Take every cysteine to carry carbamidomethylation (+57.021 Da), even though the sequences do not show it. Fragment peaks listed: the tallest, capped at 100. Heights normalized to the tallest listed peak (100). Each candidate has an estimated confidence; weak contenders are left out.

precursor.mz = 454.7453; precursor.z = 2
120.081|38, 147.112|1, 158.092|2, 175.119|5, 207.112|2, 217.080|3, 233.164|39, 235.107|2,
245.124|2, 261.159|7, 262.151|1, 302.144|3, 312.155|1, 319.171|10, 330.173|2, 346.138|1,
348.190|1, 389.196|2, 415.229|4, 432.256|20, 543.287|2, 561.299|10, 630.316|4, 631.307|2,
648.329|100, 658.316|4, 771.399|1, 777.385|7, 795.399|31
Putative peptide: LFSELGSR
Reliability: near certain
Molecular formula: C40H65N11O13 | Calculated mass: 907.4763 Da | Mass error: -0.3 ppm | Matched intensity: 96% | Cleavages seen: 7 of 7 | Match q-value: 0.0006 | Neutral mass: 907.476 Da
Peak annotations: 175.119 -> y(1) +R, 262.151 -> y(2) +S, 319.171 -> y(3) +G, 432.256 -> y(4) +L, 561.299 -> y(5) +E, 648.329 -> y(6) +S, 795.399 -> y(7) +F, 261.159 -> b(2) +LF, 348.190 -> b(3) +S, 158.092 -> y(1)-NH3, 245.124 -> y(2)-NH3, 302.144 -> y(3)-NH3, 415.229 -> y(4)-NH3, 543.287 -> y(5)-H2O, 630.316 -> y(6)-H2O, 631.307 -> y(6)-NH3, 777.385 -> y(7)-H2O, 389.196 -> y(7)-H2O(2+), 233.164 -> a(2), 207.112 -> int. FS-CO, 217.080 -> int. SE, 235.107 -> int. FS, 120.081 -> imm(F)

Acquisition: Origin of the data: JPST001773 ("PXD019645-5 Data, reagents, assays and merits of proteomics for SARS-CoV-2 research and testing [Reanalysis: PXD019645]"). Deep-scale proteomes of cell line models used in SARS-CoV-2 research (Calu-3, Caco-2, ACE2-transfected A549, Vero E6) and proteome changes upon viral infection of Vero E6 cells, reanalysed here. The proteins were cleaved with trypsin. Measured on Orbitrap Fusion Lumos.